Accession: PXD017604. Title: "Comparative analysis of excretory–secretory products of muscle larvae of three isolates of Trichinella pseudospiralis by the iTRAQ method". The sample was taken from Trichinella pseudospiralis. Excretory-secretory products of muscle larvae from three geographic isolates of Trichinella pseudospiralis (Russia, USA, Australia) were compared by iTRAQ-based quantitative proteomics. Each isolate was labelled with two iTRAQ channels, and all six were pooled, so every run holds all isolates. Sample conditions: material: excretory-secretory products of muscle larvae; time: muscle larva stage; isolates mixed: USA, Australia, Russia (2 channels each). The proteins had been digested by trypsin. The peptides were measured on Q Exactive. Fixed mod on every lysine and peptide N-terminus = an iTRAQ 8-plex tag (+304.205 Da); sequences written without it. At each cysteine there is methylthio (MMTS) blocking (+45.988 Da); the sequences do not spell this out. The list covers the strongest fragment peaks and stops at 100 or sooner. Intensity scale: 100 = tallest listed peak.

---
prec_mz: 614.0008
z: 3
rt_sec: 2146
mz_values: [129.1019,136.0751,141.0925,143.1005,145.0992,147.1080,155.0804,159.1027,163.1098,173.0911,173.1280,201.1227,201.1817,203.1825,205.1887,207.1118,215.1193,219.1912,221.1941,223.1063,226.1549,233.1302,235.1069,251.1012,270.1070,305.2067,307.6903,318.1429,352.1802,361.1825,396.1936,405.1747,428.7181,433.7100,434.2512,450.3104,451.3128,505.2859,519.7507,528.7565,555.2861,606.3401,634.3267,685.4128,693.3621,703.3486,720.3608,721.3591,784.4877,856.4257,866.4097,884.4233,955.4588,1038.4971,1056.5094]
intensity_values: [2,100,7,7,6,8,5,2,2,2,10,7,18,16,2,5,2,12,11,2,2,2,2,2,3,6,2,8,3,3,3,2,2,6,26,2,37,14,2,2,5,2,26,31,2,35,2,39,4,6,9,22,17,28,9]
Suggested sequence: EAESYATVAYK
ID confidence: 99%
Modifications: only the fixed ones
Formula: C69[13C]14H130N18[15N]2O26
Mass error: -3.8 ppm
Bond coverage: 10 of 10
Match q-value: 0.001
Measured neutral mass: 1838.981 Da
Residues whose order the peaks leave open: none
Peak identities: 136.0751 [immonium Y]; 155.0804 [internal AT-H2O]; 173.0911 [internal AT]; 173.1280 [internal TV-CO]; 201.1227 [internal TV]; 207.1118 [internal YA-CO]; 223.1063 [internal SY-CO]; 235.1069 [internal YA]; 251.1012 [internal SY]; 307.6903 [y2²⁺]; 434.2512 [b1]; 451.3128 [y1]; 505.2859 [b2]; 606.3401 [a3]; 634.3267 [b3]; 685.4128 [y3]; 693.3621 [a4]; 703.3486 [b4-H2O]; 721.3591 [b4]; 784.4877 [y4]; 856.4257 [a5]; 866.4097 [b5-H2O]; 884.4233 [b5]; 955.4588 [b6]; 1038.4971 [b7-H2O]; 1056.5094 [b7]